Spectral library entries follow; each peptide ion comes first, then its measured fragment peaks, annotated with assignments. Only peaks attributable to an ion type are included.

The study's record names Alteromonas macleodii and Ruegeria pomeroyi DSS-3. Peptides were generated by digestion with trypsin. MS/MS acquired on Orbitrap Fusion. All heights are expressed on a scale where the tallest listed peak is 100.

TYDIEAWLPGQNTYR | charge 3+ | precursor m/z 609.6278
155.081 <5> [internal-PG] 159.091 <26> [immonium W] 175.119 <10> [y1]
201.123 <8> [internal-DI-CO] 229.118 <5> [internal-DI] 237.123 <22> [a2]
243.133 <3> [internal-IE] 258.125 <4> [internal-AW] 265.117 <5> [b2]
283.139 <6> [internal-PGQ] 314.172 <4> [internal-IEA] 338.182 <4> [y2]
358.160 <6> [internal-DIE] 380.145 <15> [b3] 387.164 <3> [internal-EAW]
409.693 <5> [y7-NH3 2+] 418.206 <46> [y7 2+] 429.197 <7> [internal-DIEA]
439.229 <4> [y3] 493.230 <3> [b4] 553.272 <8> [y4]
664.307 <3> [y5-NH3] 675.297 <6> [b6-H2O] 681.329 <9> [y5]
693.305 <5> [b6] 721.324 <4> [y6-NH3] 738.352 <31> [y6]
818.381 <6> [y7-NH3] 835.405 <100> [y7] 948.487 <3> [y8]
Conf.: 99%

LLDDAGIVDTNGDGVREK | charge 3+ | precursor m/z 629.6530
171.113 <10> [internal-GI] 199.180 <100> [a2] 227.175 <24> [b2]
231.061 <16> [internal-DD] 242.150 <10> [internal-AGI] 244.091 <14> [internal-DAG]
302.098 <21> [internal-DDA] 344.144 <12> [internal-LDD] 357.177 <10> [internal-DAGI]
359.119 <70> [internal-DDAG] 588.347 <41> [y5] 595.294 <18> [y11 2+]
680.349 <18> [y13 2+] 715.864 <13> [y14 2+] 760.393 <19> [y7]
773.380 <11> [y15 2+] 830.891 <17> [y16 2+] 874.436 <19> [y8]
957.470 <9> [y9-H2O] 958.466 <9> [y9-NH3] 975.485 <37> [y9]
1073.488 <14> [y10-NH3] 1090.511 <61> [y10] 1172.560 <12> [y11-NH3]
1189.580 <68> [y11]
Conf.: 99%

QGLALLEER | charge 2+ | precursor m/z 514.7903
157.134 <23> [internal-LA-CO] 158.092 <25> [a2] 168.077 <51> [b2-H2O]
169.061 <12> [b2-NH3] 171.113 <11> [internal-GL] 175.119 <94> [y1]
185.128 <19> [internal-LA] 186.087 <23> [b2] 281.161 <18> [b3-H2O]
282.144 <57> [b3-NH3] 287.135 <9> [y2-NH3] 299.172 <25> [b3]
304.161 <73> [y2] 352.198 <18> [b4-H2O] 353.181 <40> [b4-NH3]
433.204 <41> [y3] 465.281 <12> [b5-H2O] 505.785 <62> [precursor-H2O 2+]
546.288 <100> [y4] 659.372 <79> [y5] 730.409 <91> [y6]
843.494 <34> [y7] 900.515 <25> [y8]
Conf.: 99%

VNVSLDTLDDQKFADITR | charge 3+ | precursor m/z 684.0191
173.128 <14> [internal-SL-CO] 175.119 <17> [y1] 186.123 <21> [a2]
197.092 <20> [b2-NH3] 201.123 <14> [internal-SL] 214.118 <100> [b2]
313.187 <19> [b3] 316.149 <9> [internal-SLD] 389.250 <26> [y3]
575.314 <16> [y5] 661.341 <9> [y11 2+] 711.865 <16> [y12 2+]
722.382 <31> [y6] 769.378 <18> [y13 2+] 825.918 <14> [y14 2+]
850.477 <14> [y7] 869.435 <27> [y15 2+] 918.969 <10> [y16 2+]
919.470 <14> [y16 2+ M+1] 978.537 <16> [y8] 1093.563 <15> [y9]
1208.589 <27> [y10] 1321.676 <10> [y11]
Conf.: 99%